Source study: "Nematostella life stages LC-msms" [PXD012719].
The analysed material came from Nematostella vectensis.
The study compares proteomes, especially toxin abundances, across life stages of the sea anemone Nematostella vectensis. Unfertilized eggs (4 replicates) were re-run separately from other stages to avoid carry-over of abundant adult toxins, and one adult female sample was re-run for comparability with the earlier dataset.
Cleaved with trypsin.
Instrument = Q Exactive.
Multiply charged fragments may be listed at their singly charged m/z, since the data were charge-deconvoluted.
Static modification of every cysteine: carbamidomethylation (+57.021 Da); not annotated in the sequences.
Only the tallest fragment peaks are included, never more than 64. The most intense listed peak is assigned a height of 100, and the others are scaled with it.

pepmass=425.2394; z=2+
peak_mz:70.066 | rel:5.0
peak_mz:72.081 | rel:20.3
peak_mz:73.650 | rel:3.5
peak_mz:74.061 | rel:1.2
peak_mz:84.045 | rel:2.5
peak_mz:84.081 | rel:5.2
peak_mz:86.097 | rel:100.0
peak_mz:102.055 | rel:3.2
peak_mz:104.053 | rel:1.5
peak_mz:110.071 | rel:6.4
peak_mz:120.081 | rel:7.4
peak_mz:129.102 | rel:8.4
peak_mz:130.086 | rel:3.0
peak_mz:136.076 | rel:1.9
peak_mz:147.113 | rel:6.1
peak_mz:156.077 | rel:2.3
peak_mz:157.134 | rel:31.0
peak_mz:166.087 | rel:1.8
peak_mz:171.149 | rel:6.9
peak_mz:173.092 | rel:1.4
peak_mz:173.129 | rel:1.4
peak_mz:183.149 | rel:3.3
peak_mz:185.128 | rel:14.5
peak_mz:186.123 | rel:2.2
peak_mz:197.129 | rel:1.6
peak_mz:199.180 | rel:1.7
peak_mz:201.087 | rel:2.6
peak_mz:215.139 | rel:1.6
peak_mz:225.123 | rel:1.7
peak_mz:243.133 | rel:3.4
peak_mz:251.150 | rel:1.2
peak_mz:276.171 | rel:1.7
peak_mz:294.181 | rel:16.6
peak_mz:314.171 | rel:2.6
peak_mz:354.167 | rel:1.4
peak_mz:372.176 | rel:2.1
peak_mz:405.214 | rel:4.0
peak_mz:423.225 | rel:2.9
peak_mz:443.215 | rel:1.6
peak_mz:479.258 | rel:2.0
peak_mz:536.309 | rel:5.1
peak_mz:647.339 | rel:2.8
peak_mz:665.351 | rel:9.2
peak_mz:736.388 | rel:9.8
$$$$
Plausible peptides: {"LAELEFK": "high"}
Modified residues: none | Monoisotopic mass: 848.4644 Da | Error: -0.1 ppm | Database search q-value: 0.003 | From protein: Neuroglian (NEMVEDRAFT_v1g240518, A7RT95) | Location: 125-131 | Precursor neutral mass: 848.464 Da | Specificity: one end was not made by the enzyme | Residues the ladder does not order: none
Fragment annotation: 86.10 L/I immonium | 157.13 a2 | 294.18 y2 | 185.13 b2 | 736.39 y6 | 665.35 y5 | 129.10 y1-H2O | 120.08 F immonium | 147.11 y1 | 84.08 K-NH3 immonium | 536.31 y4 | 405.21 y3-H2O | 243.13 int(EL) | 102.06 E immonium | 130.09 y1-NH3 | 423.23 y3 | 647.34 y5-H2O | 314.17 b3 | 201.09 int(AE) | 84.05 E-H2O immonium | 372.18 int(ELE) | 225.12 int(EL-H2O) | 276.17 y2-H2O | 443.22 int(AELE) | 215.14 int(EL-CO) | 354.17 int(ELE-H2O) | 173.09 int(AE-CO)